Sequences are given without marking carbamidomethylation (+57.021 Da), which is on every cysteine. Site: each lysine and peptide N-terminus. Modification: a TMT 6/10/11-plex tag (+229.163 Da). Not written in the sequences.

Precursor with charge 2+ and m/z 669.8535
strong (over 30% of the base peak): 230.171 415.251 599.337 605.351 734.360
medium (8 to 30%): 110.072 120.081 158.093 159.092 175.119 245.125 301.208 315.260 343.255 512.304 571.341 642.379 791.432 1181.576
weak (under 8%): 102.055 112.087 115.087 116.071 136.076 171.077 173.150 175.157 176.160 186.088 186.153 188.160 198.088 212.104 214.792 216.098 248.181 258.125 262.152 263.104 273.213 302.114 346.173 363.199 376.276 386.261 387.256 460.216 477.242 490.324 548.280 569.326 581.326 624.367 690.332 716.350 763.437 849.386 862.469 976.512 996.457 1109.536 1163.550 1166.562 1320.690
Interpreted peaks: 175.119 is y1 +R | 262.152 is y2 +S | 363.199 is y3 +T | 477.242 is y4 +N | 548.280 is y5 +A | 734.360 is y6 +W | 849.386 is y7 +D | 996.457 is y8 +F | 343.255 is b1 +L | 490.324 is b2 +F | 605.351 is b3 +D | 791.432 is b4 +W | 862.469 is b5 +A | 976.512 is b6 +N | 158.093 is y1-NH3 | 245.125 is y2-NH3 | 346.173 is y3-NH3 | 460.216 is y4-NH3 | 716.350 is y6-H2O | 315.260 is a1 | 763.437 is a4 | 186.088 is AN internal | 198.088 is NT-H2O internal | 216.098 is NT internal | 258.125 is WA internal | 263.104 is FD internal | 302.114 is DW internal | 112.087 is R-NH3 immonium | 120.081 is F immonium | 159.092 is W immonium | 230.171 is cleaved tag
Hits:
- LFDWANTSR | 0.99
Modified residues: only the fixed ones; Chemical formula: C58[13C]4H92N15[15N]O17; Theoretical neutral mass: 1337.6931 Da; Error: -0.5 ppm; Precursor neutral mass: 1337.692 Da; Order taken from the database: none

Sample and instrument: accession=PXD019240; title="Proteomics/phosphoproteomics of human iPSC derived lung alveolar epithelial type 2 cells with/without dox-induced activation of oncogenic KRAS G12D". Source species: Homo sapiens. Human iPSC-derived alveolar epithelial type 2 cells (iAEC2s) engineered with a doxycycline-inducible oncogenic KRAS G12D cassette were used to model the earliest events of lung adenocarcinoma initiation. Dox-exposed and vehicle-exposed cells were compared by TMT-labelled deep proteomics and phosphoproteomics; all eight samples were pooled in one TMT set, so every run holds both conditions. Conditions of this sample: strain: iPSC line with NKX2-1 GFP and SFTPC tdTomato reporters; material: iPSC-derived alveolar epithelial type 2 cells; genotype: doxycycline-inducible KRAS G12D in AAVS1; extract: whole proteome; tmt mix: doxycycline vs vehicle. Protease for the digest: trypsin. The instrument was Q Exactive HF-X. Fragment peaks have been charge-reduced to 1+ wherever their charge could be determined.